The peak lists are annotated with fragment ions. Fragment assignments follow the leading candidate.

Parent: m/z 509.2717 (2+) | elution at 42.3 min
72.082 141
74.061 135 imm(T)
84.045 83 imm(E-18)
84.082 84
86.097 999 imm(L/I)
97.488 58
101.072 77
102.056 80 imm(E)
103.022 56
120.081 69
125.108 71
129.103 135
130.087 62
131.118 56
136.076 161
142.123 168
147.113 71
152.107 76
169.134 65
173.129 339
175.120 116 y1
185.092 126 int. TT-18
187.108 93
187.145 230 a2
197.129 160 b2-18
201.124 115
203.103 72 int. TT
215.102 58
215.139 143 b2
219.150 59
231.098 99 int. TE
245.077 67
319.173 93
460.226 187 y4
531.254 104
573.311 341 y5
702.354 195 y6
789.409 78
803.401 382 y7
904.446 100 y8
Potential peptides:
- LTTELNNGR, low
- LTTEINNGR, low
The I/L forms fit the peaks equally well.
Precursor neutral mass: 1016.529 Da

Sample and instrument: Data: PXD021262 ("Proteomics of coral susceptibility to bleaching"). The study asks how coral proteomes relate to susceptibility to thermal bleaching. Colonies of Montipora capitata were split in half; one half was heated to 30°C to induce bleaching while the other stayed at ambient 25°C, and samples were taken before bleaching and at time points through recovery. Recorded for this sample: organism: Montipora capitata; material: coral tissue and skeletal matrix. The digest was prepared with trypsin. The measurements used Q Exactive as the mass spectrometer and HCD for fragmentation.